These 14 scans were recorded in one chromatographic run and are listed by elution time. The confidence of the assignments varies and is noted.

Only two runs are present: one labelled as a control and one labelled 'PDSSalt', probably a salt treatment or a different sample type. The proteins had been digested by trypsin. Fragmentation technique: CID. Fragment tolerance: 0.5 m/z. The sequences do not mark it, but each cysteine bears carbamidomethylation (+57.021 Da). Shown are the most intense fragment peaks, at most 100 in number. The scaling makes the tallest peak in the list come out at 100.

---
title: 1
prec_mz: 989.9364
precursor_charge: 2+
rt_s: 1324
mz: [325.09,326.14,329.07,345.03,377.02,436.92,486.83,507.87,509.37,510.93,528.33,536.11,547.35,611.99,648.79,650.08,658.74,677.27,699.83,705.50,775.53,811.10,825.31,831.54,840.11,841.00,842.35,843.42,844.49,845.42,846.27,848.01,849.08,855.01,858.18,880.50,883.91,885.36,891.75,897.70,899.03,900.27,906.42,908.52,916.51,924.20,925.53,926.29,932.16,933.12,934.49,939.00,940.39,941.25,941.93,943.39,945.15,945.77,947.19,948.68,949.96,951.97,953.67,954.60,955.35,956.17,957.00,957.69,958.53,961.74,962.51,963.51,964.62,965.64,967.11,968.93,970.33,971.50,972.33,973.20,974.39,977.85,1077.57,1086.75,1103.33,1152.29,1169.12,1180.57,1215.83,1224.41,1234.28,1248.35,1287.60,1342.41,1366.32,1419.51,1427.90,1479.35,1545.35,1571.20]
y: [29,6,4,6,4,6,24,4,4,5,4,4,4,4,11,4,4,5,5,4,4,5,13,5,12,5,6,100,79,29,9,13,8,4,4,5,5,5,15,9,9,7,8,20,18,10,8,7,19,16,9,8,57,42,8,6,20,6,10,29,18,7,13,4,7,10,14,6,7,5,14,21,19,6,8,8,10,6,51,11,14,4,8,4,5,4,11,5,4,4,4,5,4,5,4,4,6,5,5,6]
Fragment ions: none made
Rank 1: unknown

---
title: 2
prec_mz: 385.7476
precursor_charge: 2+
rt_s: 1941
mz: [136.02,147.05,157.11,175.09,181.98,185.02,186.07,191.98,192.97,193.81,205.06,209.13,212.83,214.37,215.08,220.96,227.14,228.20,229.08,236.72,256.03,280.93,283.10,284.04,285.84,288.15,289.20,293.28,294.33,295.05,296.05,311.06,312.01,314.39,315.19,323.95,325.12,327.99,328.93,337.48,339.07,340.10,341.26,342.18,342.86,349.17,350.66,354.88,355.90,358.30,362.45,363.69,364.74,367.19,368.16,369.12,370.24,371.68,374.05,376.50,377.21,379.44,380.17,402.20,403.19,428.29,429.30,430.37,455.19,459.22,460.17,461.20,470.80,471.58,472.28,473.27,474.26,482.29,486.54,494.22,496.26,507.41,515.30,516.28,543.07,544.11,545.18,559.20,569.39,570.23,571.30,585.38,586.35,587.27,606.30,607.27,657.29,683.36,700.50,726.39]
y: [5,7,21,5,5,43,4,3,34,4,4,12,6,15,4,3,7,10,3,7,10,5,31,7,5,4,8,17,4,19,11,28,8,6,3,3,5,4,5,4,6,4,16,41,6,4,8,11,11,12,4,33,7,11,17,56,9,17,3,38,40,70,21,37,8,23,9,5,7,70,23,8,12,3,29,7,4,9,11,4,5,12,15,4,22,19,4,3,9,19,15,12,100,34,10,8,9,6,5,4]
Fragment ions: {"a2 or y1-18": 157.11, "y1": 175.09, "b2": 185.02, "a3": 228.20, "b3": 256.03, "y2": 289.20, "b4": 369.12, "b4 13C": 370.24, "prec-18^2+": 376.50, "y3": 402.20, "y3 13C": 403.19, "b5": 482.29, "y4": 515.30, "y4 13C": 516.28, "y5": 586.35, "y5 13C": 587.27, "y6": 657.29}
Rank 1: LAAILNR
Reliability: 0.75
Other contenders: -

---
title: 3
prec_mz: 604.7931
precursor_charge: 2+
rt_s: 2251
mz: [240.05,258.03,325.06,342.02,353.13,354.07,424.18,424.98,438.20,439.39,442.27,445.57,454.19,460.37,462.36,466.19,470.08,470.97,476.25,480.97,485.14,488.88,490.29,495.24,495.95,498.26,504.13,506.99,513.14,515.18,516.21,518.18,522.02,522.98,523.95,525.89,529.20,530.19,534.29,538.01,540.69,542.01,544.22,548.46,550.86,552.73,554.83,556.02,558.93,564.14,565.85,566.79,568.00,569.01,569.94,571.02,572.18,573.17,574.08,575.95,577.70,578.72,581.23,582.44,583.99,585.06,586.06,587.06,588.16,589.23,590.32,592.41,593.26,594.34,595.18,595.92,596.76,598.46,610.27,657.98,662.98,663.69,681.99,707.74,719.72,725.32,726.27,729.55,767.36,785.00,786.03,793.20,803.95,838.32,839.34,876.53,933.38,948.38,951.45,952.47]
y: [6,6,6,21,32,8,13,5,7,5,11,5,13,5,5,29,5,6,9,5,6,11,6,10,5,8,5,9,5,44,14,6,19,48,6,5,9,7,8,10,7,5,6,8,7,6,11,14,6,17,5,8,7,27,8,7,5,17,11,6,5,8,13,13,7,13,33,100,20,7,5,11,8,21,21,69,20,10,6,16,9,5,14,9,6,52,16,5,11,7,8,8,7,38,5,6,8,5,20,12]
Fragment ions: {"b2-18": 240.05, "b2": 258.03, "b3-18": 353.13, "y3": 424.18, "y3 13C": 424.98, "b4-18": 466.19, "y8^2+": 476.25, "y4": 495.24, "b5-18": 581.23, "prec-18^2+": 595.92, "y5": 610.27, "y6": 725.32, "y6 13C": 726.27, "b7-18": 767.36, "y7": 838.32, "y7 13C": 839.34, "b8": 948.38, "y8": 951.45, "y8 13C": 952.47}
Rank 1: EQILDDAYNK
Reliability: 0.99
Other contenders: -

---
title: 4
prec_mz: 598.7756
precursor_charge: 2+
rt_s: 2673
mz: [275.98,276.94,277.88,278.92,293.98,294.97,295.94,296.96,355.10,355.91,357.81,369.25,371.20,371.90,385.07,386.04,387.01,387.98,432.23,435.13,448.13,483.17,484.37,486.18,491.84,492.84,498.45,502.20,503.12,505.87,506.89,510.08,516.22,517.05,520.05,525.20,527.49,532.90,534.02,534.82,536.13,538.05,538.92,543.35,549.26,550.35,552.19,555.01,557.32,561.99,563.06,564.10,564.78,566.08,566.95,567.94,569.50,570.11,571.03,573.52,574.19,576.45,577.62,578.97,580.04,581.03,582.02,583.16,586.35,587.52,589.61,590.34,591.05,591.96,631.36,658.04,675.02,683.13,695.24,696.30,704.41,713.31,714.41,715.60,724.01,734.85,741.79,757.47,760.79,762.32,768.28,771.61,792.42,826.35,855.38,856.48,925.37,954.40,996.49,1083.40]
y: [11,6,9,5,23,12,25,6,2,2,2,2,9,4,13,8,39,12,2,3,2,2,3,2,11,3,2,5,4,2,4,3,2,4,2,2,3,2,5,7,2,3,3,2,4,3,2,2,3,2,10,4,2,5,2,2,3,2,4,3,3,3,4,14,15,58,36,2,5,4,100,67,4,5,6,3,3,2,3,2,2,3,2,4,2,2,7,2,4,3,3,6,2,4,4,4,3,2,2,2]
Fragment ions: {"y3": 371.20, "b4": 435.13, "y4": 502.20, "y9^2+": 563.06, "b5": 566.08, "b5 13C": 566.95, "prec-18^2+": 589.61, "y5": 631.36, "b6": 695.24, "y6": 762.32, "b7": 826.35, "y7": 925.37}
Rank 1: AAEYMEMPVR
Reliability: 0.65
Other contenders: -

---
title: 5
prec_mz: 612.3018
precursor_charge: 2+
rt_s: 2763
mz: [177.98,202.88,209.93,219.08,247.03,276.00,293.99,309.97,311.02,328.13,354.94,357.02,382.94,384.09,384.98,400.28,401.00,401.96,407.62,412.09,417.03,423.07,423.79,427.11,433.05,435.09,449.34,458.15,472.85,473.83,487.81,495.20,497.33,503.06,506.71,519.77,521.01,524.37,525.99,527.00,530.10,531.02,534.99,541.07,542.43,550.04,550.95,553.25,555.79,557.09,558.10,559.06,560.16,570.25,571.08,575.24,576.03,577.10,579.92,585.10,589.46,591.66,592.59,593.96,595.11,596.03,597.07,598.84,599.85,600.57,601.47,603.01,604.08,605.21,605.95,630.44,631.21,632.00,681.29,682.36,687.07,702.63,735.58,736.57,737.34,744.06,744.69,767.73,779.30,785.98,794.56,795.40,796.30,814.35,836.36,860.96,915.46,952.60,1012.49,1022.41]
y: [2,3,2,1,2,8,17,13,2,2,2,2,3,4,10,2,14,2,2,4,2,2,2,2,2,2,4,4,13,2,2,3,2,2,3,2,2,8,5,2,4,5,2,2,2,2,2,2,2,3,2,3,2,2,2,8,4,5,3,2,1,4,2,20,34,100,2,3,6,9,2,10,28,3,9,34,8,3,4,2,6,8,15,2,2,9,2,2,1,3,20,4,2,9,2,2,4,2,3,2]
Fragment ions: {"y2-18": 293.99, "y3": 382.94, "b4-17": 525.99, "b4-17 13C": 527.00, "y5-17": 577.10, "y5": 593.96, "prec-18^2+": 603.01, "prec-17^2+": 604.08, "b6": 744.06}
Rank 1: RDRDSNPAHR
Reliability: 0.45
Other contenders: -

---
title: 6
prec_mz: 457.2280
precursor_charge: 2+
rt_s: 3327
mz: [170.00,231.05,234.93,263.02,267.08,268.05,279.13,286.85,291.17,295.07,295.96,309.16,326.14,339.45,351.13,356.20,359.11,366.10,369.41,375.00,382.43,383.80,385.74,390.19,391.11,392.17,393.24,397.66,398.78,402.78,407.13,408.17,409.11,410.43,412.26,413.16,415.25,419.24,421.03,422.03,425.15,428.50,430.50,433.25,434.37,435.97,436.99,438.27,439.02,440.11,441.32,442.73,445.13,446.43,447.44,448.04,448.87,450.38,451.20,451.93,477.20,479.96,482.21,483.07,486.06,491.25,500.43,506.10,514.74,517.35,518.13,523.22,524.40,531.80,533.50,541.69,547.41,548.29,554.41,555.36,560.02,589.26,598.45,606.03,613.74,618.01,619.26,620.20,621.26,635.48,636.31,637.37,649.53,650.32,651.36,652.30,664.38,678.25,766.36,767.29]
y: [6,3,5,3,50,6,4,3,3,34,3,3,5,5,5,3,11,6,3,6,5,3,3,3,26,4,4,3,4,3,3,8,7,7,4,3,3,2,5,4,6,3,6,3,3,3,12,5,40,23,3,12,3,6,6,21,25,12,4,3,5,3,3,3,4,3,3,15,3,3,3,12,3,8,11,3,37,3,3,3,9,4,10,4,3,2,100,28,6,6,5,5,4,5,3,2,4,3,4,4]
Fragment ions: {"a2": 267.08, "b2": 295.07, "b3-18": 390.19, "y3": 391.11, "y3 13C": 392.17, "b3": 408.17, "prec-18^2+": 448.04, "y4": 506.10, "b4": 523.22, "b4 13C": 524.40, "y5": 619.26, "y6": 766.36, "b6": 767.29}
Rank 1: FFIDPM[+15.9949]K
Reliability: 0.85
Other contenders: -

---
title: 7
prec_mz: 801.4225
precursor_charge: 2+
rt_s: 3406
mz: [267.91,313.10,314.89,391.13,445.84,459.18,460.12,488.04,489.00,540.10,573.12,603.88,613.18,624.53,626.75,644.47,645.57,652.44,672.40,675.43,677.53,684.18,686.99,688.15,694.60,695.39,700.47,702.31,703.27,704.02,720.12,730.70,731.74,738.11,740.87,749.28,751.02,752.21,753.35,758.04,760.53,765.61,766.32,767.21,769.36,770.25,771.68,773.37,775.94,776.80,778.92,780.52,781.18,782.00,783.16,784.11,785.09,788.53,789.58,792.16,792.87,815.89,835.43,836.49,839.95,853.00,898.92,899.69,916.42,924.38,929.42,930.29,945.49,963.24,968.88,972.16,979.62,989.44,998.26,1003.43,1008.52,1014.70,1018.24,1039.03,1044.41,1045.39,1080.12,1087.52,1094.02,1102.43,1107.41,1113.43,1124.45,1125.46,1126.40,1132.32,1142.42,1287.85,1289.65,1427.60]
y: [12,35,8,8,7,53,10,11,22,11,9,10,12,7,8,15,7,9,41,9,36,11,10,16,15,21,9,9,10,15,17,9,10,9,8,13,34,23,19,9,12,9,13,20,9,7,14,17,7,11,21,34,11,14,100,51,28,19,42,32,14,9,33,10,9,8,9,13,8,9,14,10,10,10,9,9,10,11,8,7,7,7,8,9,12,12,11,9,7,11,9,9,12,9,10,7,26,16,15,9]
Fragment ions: {"b6": 613.18, "y6": 644.47, "y6 13C": 645.57, "y13^2+": 695.39, "b7": 700.47, "y7": 773.37, "prec-18^2+": 792.16, "y9": 989.44, "b10": 1087.52, "y10": 1102.43, "b14": 1427.60}
Rank 1: VIAESLSEEEIGGLR
Reliability: 0.80
Other contenders: -

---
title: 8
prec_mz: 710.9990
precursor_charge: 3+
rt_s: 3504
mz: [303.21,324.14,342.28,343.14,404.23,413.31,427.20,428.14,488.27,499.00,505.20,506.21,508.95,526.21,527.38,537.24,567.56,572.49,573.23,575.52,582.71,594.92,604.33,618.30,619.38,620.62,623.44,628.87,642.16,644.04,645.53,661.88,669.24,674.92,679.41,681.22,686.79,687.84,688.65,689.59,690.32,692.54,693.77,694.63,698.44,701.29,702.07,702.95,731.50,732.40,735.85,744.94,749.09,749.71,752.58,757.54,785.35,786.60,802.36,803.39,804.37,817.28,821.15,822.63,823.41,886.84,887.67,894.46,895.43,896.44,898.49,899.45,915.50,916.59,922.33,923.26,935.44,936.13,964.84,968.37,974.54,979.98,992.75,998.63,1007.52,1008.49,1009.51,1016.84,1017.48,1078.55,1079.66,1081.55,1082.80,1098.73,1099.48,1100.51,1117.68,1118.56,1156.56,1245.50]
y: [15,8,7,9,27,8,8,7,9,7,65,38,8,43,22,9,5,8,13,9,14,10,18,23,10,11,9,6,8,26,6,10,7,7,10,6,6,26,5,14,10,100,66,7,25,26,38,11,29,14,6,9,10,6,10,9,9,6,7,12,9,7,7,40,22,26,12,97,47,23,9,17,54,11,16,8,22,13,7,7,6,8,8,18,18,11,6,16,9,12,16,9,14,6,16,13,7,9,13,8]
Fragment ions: {"b5": 488.27, "y5": 573.23, "b12^2+": 623.44, "b13^2+": 687.84, "y13^2+": 698.44, "y14^2+": 749.09, "y7": 757.54, "y15^2+": 822.63, "b9": 922.33, "b9 13C": 923.26, "y18^2+": 979.98, "b12": 1245.50}
Rank 1: DGDAEFTGEHDAEIAEVVVK
Reliability: 0.90
Other contenders: -

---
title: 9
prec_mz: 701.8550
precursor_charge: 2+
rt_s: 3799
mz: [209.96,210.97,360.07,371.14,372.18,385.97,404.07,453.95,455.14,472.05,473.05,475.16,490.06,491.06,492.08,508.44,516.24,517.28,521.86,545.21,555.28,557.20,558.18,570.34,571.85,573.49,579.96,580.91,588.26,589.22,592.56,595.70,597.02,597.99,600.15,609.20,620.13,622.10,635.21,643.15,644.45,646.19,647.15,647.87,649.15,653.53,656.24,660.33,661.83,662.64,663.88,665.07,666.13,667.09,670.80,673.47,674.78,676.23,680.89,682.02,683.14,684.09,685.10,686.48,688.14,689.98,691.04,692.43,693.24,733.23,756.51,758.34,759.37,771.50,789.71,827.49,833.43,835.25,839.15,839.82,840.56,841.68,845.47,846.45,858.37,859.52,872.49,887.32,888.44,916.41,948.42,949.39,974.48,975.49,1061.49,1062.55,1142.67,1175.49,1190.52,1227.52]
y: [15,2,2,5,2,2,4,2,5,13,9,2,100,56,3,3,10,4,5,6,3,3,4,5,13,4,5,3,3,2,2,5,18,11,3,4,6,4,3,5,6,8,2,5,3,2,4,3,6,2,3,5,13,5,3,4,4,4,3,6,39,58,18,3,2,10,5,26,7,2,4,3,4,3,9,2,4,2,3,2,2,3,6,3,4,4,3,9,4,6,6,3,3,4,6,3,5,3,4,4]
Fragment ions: none made
Rank 1: not identified

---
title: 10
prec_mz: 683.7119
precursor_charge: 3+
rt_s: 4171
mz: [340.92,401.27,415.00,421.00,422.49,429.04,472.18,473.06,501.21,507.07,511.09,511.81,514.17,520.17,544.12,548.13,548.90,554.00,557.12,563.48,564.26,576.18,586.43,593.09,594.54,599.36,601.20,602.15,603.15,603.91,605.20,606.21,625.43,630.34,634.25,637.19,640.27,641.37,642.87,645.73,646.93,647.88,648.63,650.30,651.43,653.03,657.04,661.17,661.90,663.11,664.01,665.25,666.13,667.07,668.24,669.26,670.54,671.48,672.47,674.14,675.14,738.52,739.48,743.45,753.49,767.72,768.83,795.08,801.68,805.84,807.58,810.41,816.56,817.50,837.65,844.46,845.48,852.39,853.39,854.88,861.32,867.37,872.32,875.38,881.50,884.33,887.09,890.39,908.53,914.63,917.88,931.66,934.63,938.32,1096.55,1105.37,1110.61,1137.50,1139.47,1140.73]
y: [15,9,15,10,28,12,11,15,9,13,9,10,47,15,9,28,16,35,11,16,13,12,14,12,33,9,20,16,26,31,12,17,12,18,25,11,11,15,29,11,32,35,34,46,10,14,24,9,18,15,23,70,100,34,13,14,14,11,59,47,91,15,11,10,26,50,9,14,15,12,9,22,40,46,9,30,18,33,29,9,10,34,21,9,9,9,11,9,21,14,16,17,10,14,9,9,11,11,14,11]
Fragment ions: none made
Rank 1: unknown

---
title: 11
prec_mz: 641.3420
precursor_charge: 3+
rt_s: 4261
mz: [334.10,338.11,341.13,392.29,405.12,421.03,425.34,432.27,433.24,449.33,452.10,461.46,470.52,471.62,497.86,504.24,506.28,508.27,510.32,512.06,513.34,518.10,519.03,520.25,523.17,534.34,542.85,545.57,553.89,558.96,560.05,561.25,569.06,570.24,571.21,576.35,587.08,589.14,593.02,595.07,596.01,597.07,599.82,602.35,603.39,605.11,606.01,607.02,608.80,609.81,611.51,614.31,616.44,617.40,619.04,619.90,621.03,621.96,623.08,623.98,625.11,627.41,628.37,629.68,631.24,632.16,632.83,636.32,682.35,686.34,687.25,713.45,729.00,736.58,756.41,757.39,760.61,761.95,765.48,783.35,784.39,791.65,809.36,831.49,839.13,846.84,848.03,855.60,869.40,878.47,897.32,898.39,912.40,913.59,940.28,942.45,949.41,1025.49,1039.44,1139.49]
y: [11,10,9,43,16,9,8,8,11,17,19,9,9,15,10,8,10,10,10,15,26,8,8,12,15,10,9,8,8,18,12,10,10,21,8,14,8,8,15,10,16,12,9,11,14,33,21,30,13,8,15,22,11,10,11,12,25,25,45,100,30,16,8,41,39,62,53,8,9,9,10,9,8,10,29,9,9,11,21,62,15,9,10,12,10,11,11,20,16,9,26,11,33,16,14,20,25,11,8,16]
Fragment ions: {"y7^2+": 392.29, "b8^2+": 449.33, "y9-18^2+": 504.24, "y9^2+": 513.34, "b11^2+": 621.03, "y6": 682.35, "y7": 783.35, "y8": 912.40, "y8 13C": 913.59, "y9": 1025.49}
Rank 1: ETKTKPVIIETM[+15.9949]TESAK
Reliability: 0.50
Other contenders: -

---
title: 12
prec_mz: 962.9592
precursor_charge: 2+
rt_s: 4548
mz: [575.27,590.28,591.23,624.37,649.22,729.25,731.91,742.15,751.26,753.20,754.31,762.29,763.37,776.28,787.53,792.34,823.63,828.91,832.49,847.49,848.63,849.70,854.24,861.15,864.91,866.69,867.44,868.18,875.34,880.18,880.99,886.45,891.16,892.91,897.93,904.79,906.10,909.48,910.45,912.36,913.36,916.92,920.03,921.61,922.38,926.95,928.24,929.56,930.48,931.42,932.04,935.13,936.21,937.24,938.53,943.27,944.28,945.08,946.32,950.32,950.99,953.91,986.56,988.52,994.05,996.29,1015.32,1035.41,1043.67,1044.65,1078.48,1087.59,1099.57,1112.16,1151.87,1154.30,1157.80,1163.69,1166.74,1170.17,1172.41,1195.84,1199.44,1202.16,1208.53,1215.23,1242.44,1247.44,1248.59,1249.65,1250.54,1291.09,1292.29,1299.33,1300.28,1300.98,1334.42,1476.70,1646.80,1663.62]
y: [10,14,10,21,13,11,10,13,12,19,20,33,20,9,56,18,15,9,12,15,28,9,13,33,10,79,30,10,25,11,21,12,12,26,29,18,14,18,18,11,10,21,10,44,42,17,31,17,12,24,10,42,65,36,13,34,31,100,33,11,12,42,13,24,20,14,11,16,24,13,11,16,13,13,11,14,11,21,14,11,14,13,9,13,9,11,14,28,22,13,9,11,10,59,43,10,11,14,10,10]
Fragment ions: {"y10^2+": 624.37, "y5": 649.22, "y6": 762.29, "y6 13C": 763.37, "y13^2+": 787.53, "y14^2+": 861.15, "y7": 875.34, "prec-18^2+": 953.91, "y8": 988.52, "y9": 1087.59, "y10": 1247.44, "y10 13C": 1248.59, "y12": 1476.70}
Rank 1: FGFPNDCVLILTDEER
Reliability: 0.80
Other contenders: -

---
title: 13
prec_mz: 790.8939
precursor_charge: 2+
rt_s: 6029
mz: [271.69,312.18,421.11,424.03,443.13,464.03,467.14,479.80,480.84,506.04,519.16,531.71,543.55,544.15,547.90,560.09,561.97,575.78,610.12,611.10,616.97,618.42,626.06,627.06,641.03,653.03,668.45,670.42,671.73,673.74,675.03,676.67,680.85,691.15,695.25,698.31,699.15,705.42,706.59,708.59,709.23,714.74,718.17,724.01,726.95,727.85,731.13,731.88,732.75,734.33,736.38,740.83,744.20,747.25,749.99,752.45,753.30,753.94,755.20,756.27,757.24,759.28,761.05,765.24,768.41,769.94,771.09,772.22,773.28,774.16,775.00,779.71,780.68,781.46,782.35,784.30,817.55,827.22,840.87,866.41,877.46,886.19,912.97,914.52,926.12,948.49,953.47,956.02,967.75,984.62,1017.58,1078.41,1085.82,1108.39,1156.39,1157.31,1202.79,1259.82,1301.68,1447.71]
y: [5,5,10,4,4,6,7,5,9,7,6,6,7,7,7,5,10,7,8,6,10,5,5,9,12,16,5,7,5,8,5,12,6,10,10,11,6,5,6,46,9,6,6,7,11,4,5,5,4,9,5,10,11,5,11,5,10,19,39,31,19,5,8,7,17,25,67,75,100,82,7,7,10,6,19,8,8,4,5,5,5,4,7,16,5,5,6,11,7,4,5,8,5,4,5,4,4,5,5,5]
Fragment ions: none made
Rank 1: unidentified

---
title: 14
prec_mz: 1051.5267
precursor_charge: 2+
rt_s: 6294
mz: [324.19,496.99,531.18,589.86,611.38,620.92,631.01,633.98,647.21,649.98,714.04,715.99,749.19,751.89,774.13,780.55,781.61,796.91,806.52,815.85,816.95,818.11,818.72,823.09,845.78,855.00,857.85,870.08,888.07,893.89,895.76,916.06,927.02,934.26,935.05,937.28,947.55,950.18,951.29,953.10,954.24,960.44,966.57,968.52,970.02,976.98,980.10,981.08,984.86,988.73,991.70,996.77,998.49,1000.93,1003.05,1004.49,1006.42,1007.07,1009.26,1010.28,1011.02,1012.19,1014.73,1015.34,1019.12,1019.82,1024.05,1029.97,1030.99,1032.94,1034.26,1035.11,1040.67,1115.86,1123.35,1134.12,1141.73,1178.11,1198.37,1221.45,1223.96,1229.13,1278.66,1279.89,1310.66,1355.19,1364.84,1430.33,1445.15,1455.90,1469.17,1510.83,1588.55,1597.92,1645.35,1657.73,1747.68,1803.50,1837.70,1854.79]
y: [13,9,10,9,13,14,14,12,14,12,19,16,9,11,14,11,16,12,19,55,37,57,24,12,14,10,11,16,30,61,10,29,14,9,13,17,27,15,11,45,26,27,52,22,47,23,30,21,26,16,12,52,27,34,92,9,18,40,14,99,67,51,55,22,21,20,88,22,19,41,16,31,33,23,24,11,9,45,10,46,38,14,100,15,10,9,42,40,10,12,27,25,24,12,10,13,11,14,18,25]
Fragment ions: none made
Rank 1: unknown